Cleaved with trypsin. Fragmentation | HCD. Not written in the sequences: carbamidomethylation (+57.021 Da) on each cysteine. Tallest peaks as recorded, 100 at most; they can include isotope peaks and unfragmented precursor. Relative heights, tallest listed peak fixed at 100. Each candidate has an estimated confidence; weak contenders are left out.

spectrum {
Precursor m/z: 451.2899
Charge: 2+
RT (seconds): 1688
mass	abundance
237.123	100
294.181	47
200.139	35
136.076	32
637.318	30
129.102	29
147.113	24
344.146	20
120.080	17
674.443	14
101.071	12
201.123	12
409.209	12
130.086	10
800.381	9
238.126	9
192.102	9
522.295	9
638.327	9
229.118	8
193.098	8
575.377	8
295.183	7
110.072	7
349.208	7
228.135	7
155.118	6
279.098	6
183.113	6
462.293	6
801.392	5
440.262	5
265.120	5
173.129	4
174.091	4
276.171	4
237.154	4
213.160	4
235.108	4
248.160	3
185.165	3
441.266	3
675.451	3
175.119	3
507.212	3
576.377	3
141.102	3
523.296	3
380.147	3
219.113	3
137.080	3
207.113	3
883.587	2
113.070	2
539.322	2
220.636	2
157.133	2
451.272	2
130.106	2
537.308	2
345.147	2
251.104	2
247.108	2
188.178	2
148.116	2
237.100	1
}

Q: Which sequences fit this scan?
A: NIVIITTK
P(correct): 99%

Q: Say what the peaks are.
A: 129.102 = y1-H2O; 130.086 = y1-NH3; 130.106 = y1-H2O iso1; 147.113 = y1; 148.116 = y1 iso1; 200.139 = a2; 228.135 = b2; 248.160 = y2; 349.208 = y3; 462.293 = y4; 575.377 = y5; 576.377 = y5 iso1; 674.443 = y6; 675.451 = y6 iso1

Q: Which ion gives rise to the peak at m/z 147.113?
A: m/z 147.113 represents y1, namely the last residue (K), charge 1+.

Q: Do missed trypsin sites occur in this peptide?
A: Zero.

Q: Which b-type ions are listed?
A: b2.

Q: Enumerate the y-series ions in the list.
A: y1, y2, y3, y4, y5 and y6.